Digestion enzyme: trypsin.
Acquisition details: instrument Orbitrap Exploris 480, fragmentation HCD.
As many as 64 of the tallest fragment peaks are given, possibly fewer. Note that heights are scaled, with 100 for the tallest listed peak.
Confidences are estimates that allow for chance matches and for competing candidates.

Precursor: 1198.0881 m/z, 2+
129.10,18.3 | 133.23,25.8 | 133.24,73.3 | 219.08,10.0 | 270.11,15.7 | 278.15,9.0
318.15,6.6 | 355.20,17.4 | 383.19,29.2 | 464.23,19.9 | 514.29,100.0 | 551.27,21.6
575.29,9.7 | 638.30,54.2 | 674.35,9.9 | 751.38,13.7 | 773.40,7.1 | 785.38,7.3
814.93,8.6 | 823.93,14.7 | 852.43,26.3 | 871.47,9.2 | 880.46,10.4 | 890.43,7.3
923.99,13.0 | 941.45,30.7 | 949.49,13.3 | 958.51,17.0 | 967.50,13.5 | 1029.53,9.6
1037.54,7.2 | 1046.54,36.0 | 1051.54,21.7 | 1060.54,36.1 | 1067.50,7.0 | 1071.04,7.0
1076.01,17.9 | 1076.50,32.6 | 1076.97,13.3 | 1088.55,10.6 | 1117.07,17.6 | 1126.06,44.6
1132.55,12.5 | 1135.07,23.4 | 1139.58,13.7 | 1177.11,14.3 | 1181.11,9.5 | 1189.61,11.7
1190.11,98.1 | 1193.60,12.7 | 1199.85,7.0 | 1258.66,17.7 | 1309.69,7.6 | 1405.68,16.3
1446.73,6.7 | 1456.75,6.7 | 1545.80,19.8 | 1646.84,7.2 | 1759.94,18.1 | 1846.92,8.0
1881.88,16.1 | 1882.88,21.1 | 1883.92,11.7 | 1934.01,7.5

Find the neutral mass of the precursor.
The expression (m/z − 1.00728) × 2 evaluates to 2394.162 Da.

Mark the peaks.
514.29,y5
219.08,b2
318.15,b3
575.29,b5
674.35,b6
890.43,b8
1193.60,b10
1405.68,b12
1881.88,b17
1132.55,b21++
270.11,int PDG
383.19,int PGDI
1882.88,b17 isotope

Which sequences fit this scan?
SMVKEVTDRFPDGAGYQPGDIL 99%

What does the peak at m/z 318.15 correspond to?
Peak at m/z 318.15, assigned b3: the first 3 residues (SMV), charge 1+.